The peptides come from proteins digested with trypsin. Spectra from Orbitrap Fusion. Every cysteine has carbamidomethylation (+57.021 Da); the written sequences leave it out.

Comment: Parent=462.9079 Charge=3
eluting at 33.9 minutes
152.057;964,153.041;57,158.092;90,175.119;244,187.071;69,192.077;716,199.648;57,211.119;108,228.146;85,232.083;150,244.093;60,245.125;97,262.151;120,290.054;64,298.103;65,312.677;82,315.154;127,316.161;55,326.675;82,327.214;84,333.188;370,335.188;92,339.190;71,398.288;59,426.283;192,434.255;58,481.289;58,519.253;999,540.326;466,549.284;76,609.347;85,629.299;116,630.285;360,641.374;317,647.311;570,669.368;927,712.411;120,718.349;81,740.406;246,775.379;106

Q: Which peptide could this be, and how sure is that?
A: ARVVNEAQGEASR
Probability correct: 99%

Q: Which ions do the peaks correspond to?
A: 158.09 y1-NH3+ | 175.12 y1+ | 187.07 int. GE | 211.12 b2-NH3+ | 228.15 b2+ | 244.09 int. NE | 245.13 y2-NH3+ | 262.15 y2+ | 315.15 y6-H2O++ | 316.16 y3-NH3+ | 326.68 b6-NH3++ | 327.21 b3+ | 333.19 y3+ | 335.19 b6++ | 398.29 a4+ | 426.28 b4+ | 519.25 y5+ | 540.33 b5+ | 629.30 y6-H2O+ | 630.29 y6-NH3+ | 641.37 a6+ | 647.31 y6+ | 669.37 b6+ | 712.41 a7+ | 718.35 y7+ | 740.41 b7+